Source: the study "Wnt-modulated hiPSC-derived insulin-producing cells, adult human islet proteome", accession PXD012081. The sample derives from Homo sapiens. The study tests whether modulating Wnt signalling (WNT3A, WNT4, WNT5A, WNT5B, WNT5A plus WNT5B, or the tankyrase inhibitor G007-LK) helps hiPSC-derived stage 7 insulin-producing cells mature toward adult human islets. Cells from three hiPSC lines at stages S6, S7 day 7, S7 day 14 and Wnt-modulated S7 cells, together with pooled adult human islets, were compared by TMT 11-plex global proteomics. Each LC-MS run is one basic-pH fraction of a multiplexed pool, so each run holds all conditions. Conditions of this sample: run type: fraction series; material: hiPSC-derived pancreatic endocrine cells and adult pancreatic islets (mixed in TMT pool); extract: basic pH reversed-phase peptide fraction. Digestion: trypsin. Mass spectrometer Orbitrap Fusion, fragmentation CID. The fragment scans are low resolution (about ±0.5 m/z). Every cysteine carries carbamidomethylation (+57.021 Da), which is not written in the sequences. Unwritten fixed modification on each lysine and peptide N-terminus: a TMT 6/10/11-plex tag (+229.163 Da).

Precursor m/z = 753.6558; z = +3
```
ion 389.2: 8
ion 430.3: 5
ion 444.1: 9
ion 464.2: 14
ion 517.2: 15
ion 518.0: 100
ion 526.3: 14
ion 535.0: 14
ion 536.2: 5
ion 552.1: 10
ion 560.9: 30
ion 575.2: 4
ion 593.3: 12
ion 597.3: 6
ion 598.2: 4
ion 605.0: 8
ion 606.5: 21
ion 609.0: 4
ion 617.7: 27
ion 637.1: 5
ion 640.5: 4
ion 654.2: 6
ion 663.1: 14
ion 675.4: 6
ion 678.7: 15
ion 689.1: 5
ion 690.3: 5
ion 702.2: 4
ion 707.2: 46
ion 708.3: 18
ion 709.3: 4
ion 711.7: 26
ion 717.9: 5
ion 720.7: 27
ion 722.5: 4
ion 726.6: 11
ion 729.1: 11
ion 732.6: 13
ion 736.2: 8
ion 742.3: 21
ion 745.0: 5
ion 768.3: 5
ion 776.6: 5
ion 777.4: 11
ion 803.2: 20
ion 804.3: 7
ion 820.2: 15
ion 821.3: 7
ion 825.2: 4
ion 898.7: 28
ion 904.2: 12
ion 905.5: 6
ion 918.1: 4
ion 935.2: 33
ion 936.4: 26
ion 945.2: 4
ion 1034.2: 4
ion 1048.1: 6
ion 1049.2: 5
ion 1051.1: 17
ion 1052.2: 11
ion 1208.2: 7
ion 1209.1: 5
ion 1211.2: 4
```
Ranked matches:
1) TNDDQTM(+15.99)CLDINECER (prob. 99%)
Molecular formula: C84[13C]4H144N25[15N]O37S3
Calculated mass: 2257.9452 Da
Precursor error: +0.1 ppm
Share of listed intensity explained: 40%
Cleavages seen: 10 of 15
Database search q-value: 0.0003
Source protein: Fibrillin-1 (FBN1, P35555)
Location: 1882-1897
Species: Homo sapiens
Order taken from the database: T1-D4, C14-R16
Fragment matches: y3 at 464.2; b7²⁺ at 526.3; y4-H2O at 575.2; y4 at 593.3; b8²⁺ at 606.5; b9²⁺ at 663.1; b4 at 675.4; y10²⁺ at 678.7; y5-H2O at 689.1; y5 at 707.2; y5 13C at 708.3; y11²⁺ at 729.1; b5 at 803.2; b5 13C at 804.3; y6 at 820.2; y6 13C at 821.3; b13²⁺ or y14-H2O²⁺ at 898.7; b6 at 904.2; y7 at 935.2; b7 at 1051.1; b7 13C at 1052.2